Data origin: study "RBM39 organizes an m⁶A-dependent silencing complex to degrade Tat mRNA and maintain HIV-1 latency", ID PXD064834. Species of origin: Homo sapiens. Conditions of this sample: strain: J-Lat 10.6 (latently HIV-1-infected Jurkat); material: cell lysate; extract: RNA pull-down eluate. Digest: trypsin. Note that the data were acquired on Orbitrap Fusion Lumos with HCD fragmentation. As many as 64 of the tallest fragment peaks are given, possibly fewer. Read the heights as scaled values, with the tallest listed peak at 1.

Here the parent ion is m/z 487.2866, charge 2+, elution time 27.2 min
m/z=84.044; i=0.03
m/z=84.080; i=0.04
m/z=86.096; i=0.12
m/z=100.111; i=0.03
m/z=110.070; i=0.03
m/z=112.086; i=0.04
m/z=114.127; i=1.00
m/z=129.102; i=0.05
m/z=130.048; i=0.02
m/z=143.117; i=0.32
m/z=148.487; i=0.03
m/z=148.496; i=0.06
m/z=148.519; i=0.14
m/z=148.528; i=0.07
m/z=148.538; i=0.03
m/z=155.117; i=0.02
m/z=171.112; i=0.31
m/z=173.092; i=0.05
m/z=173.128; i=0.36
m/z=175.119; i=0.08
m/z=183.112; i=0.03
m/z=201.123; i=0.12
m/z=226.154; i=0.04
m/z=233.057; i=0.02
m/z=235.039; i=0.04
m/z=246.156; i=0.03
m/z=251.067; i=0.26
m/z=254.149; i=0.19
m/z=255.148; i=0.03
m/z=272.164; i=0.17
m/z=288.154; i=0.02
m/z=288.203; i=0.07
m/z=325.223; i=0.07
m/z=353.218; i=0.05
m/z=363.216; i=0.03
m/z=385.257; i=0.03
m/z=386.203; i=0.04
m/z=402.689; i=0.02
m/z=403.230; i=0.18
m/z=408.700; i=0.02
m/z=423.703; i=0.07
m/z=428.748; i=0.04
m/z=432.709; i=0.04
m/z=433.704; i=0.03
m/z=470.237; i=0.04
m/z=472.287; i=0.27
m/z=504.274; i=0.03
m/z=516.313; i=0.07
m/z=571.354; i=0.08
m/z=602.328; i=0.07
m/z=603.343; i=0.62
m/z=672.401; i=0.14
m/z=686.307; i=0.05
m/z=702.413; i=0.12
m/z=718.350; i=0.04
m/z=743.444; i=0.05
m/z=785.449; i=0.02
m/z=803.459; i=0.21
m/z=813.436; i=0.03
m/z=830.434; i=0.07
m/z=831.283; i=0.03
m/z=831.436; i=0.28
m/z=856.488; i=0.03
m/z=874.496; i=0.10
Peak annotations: 175.119 (y1 +R) | 403.230 (y3 +VT(+27.99)) | 504.274 (y4 +T) | 603.343 (y5 +V) | 803.459 (y7 +LS) | 171.112 (b2 +GL) | 386.203 (y3-NH3) | 785.449 (y7-H2O) | 353.218 (b4-H2O) | 143.117 (a2) | 288.154 (internal SVT) | 86.096 (imm L/I) | 112.086 (imm R-NH3)
Leading candidate: GLLSVTVT(+27.99)R
ID confidence: 0.85
Not ruled out: something else, probability 0.15
Bond coverage: 5 of 8
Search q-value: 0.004
Source protein: Cadherin EGF LAG seven-pass G-type receptor 3 (CELSR3, Q9NYQ7)
Location: 1820-1828
Precursor neutral mass: 972.559 Da
Order not fixed by the main ion series: G1-L2, L3-S4, V7-T8